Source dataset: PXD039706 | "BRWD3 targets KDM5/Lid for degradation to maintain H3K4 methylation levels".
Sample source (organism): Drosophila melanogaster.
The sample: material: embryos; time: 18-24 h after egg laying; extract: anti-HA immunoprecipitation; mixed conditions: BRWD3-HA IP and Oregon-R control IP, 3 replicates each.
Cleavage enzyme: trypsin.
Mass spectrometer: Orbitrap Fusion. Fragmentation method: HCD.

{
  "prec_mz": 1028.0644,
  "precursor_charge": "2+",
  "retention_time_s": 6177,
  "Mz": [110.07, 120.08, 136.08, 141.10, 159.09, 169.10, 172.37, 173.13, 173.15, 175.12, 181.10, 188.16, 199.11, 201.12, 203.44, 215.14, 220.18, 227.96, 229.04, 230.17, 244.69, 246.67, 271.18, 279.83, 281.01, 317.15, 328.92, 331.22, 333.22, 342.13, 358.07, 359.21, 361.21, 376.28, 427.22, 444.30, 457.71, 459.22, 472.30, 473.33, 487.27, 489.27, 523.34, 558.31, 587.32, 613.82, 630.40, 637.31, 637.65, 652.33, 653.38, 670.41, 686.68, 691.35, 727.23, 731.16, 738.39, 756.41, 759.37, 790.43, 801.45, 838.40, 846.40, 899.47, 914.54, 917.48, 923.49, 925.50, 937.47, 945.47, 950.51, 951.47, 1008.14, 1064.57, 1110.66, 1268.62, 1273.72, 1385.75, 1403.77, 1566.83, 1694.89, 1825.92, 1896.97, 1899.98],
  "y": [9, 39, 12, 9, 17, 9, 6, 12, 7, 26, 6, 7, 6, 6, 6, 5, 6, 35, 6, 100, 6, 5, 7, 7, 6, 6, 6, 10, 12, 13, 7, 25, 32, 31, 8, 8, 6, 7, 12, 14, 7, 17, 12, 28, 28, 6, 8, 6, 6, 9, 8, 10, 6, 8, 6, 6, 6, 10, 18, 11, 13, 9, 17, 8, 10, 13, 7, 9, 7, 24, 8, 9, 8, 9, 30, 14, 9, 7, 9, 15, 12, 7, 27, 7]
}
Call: [TMT6plex]-EIN[Deamidated]GDSVPVLMFFK[TMT6plex] (0.99)
Error: -1.0 ppm; Matched intensity: 38%; Bond coverage: 11 of 13; Precursor neutral mass: 2054.114 Da; Residues whose order the peaks leave open: G4-D5, P8-V9
Peak labels: 120.08: F immonium | 230.17: whole tag | 331.22: a1 | 359.21: b1 | 376.28: y1 | 444.30: a2 | 472.30: b2 | 523.34: y2 | 587.32: b3 | 653.38: y3-NH3 | 670.41: y3 | 759.37: b5 | 801.45: y4 | 846.40: b6 | 914.54: y5 | 917.48: a7 | 945.47: b7 | 1110.66: y7